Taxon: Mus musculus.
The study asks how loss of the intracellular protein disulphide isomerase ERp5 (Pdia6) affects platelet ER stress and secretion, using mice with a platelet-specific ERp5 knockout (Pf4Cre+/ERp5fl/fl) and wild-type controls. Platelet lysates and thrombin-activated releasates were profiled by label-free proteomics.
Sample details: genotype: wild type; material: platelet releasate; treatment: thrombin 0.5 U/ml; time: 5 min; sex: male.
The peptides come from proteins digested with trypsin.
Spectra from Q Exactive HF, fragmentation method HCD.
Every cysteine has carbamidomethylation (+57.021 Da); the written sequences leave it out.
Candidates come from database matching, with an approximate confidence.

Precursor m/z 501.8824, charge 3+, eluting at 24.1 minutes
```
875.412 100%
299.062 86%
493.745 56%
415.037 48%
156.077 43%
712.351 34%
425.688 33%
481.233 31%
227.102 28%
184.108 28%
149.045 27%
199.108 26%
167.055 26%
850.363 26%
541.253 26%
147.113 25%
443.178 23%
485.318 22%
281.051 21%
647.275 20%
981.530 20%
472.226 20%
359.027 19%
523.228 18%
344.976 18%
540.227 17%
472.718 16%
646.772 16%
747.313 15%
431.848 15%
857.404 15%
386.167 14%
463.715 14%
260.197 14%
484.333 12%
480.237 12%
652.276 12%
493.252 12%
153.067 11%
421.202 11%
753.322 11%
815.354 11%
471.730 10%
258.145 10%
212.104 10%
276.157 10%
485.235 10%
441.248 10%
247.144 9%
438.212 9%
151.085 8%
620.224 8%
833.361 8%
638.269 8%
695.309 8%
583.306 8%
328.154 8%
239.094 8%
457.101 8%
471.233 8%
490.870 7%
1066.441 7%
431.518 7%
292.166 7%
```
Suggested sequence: NPPETDPTEHTEH
Confidence: confident
PTMs: none | Chemical formula: C62H90N18O26 | Calculated monoisotopic mass: 1502.6274 Da | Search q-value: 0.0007 | Measured neutral mass: 1502.625 Da | Peptide ends: one end was not made by the enzyme | Order taken from the database: P3-E4, T5-D6, T11-E12
Peak annotations: y1 = 156.077 | y7²⁺ = 425.688 | a2 = 184.108 | y7 = 850.363 | y11²⁺ 13C = 647.275 | y4 = 523.228 | y11²⁺ = 646.772 | y3 = 386.167 | y5 = 652.276 | y6 = 753.322 | b2 = 212.104 | y12²⁺ = 695.309 | y9 = 1066.441 | y11³⁺ = 431.518